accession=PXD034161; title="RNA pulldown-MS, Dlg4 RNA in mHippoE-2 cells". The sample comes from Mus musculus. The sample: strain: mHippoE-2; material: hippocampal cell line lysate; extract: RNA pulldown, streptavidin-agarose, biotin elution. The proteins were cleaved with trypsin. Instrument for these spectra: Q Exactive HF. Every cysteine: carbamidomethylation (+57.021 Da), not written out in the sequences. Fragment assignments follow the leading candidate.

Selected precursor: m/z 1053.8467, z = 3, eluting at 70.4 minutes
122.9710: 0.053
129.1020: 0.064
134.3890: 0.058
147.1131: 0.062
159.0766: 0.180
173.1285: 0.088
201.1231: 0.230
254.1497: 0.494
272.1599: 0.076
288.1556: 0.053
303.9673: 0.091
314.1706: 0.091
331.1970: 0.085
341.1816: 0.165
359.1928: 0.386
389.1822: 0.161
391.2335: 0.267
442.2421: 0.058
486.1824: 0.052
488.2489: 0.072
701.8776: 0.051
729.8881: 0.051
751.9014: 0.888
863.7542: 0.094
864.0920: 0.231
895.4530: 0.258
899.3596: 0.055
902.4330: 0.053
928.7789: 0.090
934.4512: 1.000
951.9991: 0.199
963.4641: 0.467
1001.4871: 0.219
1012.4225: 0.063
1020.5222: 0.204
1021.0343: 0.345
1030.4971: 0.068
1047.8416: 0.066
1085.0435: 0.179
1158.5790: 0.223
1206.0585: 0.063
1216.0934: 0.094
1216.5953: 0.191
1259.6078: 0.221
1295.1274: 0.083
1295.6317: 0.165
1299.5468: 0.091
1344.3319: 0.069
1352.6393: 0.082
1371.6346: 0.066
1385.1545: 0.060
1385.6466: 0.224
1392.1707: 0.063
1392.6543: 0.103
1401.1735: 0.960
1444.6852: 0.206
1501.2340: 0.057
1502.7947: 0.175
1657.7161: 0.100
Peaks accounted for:
1401.17: y26++
751.90: y14++
254.15: b3-H2O
963.46: y27+++
359.19: b4
391.23: y3
895.45: y17++
201.12: SL internal
1158.58: y21++
1259.61: y23++
1444.69: y27++
1020.52: y19++
952.00: y18++
1216.60: y22++ isotope
159.08: b2
1085.04: y20++
1502.79: y14
1295.63: y24++ isotope
341.18: b4-H2O
1392.65: y26-NH3++
1657.72: b16
1216.09: y22++
173.13: SL-CO internal
331.20: a4
1295.13: y24++
1352.64: y25++
272.16: b3
488.25: y4-NH3
1047.84: parent-H2O+++
129.10: y1-H2O
1392.17: y26-H2O++
147.11: y1
1385.15: b27++
442.24: TPSR internal
1501.23: y28++
288.16: SLS internal
486.18: PDASD internal
Top hit: ASLSPDASDFEHITADTPSRPLSATSNPFK
Reliability: high
Alternatives: none in contention
Mods: none
Monoisotopic mass: 3158.5156 Da
Error: +0.8 ppm
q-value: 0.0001
Protein match: Cytospin-B (Specc1, Q5SXY1)
Location: 321-350
Species: Mus musculus
Stretches of unproven order: A1-S2, T14-D16, T17-N27, P28-F29